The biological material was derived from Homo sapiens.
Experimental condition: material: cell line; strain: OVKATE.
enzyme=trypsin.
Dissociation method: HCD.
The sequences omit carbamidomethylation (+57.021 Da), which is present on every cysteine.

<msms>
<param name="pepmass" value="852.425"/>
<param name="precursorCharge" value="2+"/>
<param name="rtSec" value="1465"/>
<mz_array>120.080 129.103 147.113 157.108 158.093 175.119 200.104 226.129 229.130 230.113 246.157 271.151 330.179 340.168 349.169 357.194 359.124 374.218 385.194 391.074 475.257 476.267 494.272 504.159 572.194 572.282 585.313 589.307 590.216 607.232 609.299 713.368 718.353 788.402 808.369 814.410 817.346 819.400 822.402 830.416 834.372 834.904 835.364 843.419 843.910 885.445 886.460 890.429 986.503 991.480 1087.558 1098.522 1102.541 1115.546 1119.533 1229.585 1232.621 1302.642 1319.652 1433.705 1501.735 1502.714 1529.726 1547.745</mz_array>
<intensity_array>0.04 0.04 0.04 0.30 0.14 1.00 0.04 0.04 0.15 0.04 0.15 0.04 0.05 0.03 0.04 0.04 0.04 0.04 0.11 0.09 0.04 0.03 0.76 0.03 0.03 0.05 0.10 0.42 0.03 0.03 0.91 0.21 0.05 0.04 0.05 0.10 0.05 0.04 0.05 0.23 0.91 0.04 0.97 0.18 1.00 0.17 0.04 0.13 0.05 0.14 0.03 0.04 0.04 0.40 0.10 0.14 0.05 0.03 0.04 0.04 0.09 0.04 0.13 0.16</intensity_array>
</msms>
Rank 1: RNNSLQTATENTQAR 99%
Modified residues: none
Formula: C66H114N26O27
Calculated mass: 1702.8347 Da
Explained intensity: 56%
Protein: FK506-binding protein 15 (FKBP15, Q5T1M5)
Position in protein: 616-630
Taxon: Homo sapiens
Observed mass: 1702.835 Da
Assignments: {"y1-H2O+": 157.108, "y1-NH3+": 158.093, "y1+": 175.119, "int QA": 200.104, "y2-NH3+": 229.130, "int QT": 230.113, "y2+": 246.157, "b2+": 271.151, "a3+": 357.194, "y3+": 374.218, "b3+": 385.194, "y4+": 475.257, "y5-NH3+": 572.282, "b5+": 585.313, "y5+": 589.307, "b6+": 713.368, "y6+": 718.353, "b7+": 814.410, "y7+": 819.400, "prec-H2O++": 843.419, "prec-NH3++": 843.910, "b8+": 885.445, "y8+": 890.429, "b9+": 986.503, "y9+": 991.480, "b10-NH3+": 1098.522, "b10+": 1115.546, "y10+": 1119.533, "b11+": 1229.585, "y11+": 1232.621, "y12-NH3+": 1302.642, "y12+": 1319.652, "y13+": 1433.705, "a14+": 1501.735, "b14+": 1529.726, "y14+": 1547.745}